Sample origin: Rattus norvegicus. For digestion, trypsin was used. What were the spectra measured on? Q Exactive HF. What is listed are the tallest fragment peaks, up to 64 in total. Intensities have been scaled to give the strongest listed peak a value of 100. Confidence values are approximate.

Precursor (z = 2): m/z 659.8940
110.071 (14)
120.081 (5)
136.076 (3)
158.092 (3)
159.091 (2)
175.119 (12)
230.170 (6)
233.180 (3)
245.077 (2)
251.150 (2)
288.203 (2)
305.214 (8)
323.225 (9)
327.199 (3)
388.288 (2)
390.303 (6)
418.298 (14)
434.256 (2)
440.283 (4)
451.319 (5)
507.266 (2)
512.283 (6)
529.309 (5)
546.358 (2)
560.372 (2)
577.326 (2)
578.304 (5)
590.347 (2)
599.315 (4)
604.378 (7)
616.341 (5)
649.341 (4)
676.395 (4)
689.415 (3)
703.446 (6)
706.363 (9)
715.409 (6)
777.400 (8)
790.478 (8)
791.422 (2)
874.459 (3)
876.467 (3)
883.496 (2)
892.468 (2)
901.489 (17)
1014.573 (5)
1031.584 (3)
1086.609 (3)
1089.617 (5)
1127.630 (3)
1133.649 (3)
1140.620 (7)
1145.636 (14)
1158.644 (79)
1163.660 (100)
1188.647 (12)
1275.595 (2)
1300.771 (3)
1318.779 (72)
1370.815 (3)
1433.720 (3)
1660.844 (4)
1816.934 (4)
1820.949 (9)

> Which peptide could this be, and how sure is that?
{"(tmtpro)-LWVSPSGLR": "confident, 99%"}

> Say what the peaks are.
y_1	175.12
y_2	288.20
y_5	529.31
y_6	616.34
y_7	715.41
y_8	901.49
b_1	418.30
b_2	604.38
b_3	703.45
b_4	790.48
b_7	1031.58
y_1-NH3	158.09
y_5-NH3	512.28
y_6-NH3	599.32
a_1	390.30
precursor	1318.78
W immonium	159.09
intact tag	305.21

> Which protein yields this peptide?
TBC1 domain family member 1 (Tbc1d1, A0A8I5ZMX5), residues 66 to 74.

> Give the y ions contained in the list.
y1, y2, y5, y6, y7 and y8.